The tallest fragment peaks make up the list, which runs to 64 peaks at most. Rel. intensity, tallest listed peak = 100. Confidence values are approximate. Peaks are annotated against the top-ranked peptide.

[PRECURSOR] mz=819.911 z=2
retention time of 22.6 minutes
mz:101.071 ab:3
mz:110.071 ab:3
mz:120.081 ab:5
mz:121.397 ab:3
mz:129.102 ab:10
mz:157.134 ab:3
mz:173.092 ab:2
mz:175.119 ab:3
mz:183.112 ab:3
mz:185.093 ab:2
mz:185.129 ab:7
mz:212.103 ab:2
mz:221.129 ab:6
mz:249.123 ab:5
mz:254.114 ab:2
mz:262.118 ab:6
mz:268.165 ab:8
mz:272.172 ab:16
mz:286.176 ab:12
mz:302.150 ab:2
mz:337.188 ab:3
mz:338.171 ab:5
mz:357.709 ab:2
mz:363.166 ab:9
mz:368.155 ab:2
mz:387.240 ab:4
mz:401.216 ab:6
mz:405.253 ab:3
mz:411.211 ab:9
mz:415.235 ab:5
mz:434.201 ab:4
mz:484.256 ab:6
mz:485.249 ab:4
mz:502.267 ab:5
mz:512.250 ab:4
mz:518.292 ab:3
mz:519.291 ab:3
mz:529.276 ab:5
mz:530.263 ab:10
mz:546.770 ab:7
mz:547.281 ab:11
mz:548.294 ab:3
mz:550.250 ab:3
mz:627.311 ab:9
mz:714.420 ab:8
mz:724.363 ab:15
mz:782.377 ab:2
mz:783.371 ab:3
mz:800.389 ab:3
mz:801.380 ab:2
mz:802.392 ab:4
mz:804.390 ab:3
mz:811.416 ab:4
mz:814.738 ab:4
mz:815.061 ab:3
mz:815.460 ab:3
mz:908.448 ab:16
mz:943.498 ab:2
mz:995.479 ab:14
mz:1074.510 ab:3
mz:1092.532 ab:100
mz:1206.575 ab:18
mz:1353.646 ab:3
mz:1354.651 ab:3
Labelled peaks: 175.119 is y_1 +R, 272.172 is y_2 +P, 401.216 is y_3 +E, 627.311 is y_5 +PE, 724.363 is y_6 +P, 411.211 is y_7++ +P, 908.448 is y_8 +S, 995.479 is y_9 +S, 1092.532 is y_10 +P, 546.770 is y_10++, 1206.575 is y_11 +N, 1353.646 is y_12 +F, 185.129 is b_2 +LA, 286.176 is b_3 +T, 512.250 is y_4-H2O, 804.390 is y_7-NH3, 268.165 is b_3-H2O, 415.235 is b_4-H2O, 529.276 is b_5-H2O, 800.389 is b_8-H2O, 801.380 is b_8-NH3, 157.134 is a_2, 173.092 is int(AT), 185.093 is int(PS), 212.103 is int(NP), 221.129 is int(TF-CO), 249.123 is int(TF), 262.118 is int(FN), 363.166 is int(TFN), 434.201 is int(ATFN), 550.250 is int(PPPEE), 120.081 is Imm-F, 1354.651 is y_12 M+1
Likeliest peptide: LATFNPSSPPPEEPR
Probability: 99%
Modifications: none
Chemical formula: C73H111N19O24
Theoretical neutral mass: 1637.8049 Da
Explained intensity: 72%
Source protein: histidine kinase (Amuc_1727, B2UMI9)
Protein positions: 243-257
Order not fixed by the main ion series: L1-A2, P11-E12

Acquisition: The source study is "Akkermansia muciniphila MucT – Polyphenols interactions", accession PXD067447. The sample was prepared from Akkermansia muciniphila ATCC BAA-835. Experimental condition: strain: MucT (ATCC BAA-835); material: cells; medium: basal medium; treatment: vehicle control; time: 21 h. The peptides result from digestion with trypsin. Spectra were recorded on Orbitrap Exploris 480 using HCD fragmentation.